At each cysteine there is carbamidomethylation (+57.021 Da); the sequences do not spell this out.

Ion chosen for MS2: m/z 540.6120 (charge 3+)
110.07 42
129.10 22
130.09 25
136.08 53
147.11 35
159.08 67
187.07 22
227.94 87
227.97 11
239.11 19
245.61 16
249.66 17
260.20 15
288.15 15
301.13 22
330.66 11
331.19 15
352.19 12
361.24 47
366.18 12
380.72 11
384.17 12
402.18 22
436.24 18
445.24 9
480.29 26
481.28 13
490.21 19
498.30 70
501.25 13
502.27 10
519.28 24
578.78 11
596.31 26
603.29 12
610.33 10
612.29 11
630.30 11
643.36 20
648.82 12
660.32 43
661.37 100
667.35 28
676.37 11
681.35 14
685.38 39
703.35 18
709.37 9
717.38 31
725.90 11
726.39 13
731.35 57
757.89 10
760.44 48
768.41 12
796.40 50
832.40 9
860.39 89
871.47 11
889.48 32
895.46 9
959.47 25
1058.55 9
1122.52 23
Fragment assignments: 110.07 = imm(H), 129.10 = y1-H2O, 130.09 = y1-NH3, 136.08 = imm(Y), 147.11 = y1, 159.08 = a2, 187.07 = b2, 239.11 = int. HT, 245.61 = b4++, 249.66 = y4++, 260.20 = y2, 301.13 = int. YH, 330.66 = b6++, 331.19 = y5++, 361.24 = y3, 366.18 = b7++, 380.72 = y6++, 384.17 = int. YHT-H2O, 402.18 = int. YHT, 436.24 = y7-H2O++, 445.24 = y7++, 480.29 = y4-H2O, 481.28 = y4-NH3, 490.21 = b4, 498.30 = y4, 501.25 = int. VYHT, 519.28 = p-CH4SO+++, 596.31 = b6-CH4SO, 603.29 = b5, 630.30 = b11++, 643.36 = y5-H2O, 660.32 = b6, 661.37 = y5, 667.35 = b7-CH4SO, 685.38 = y12-CH4SO++, 703.35 = a7, 717.38 = y12++, 731.35 = b7, 760.44 = y6, 796.40 = b8-CH4SO, 832.40 = a8, 860.39 = b8, 871.47 = y7-H2O, 889.48 = y7, 895.46 = b9-CH4SO, 959.47 = b9, 1122.52 = b10
Interpretation: DAM(ox)RLGAEVYHTLK, very strong, 99%
Modified residues: oxidation on M3
Calculated mass: 1618.8137 Da
Precursor mass error: +0.3 ppm
Matched intensity: 84%
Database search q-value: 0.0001
Neutral mass: 1618.814 Da
Residues the ladder does not order: D1-A2, M3-R4

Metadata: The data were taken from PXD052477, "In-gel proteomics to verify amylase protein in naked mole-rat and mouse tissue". Organisms in this study: Mus musculus and Heterocephalus glaber. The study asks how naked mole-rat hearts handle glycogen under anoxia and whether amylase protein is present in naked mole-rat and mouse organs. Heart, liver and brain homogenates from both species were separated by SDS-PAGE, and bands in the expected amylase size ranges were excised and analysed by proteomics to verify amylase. Recorded for this sample: extract: in-gel tryptic digest. Protein cleavage by trypsin. The instrument was Orbitrap Exploris 480, and the fragmentation method was HCD.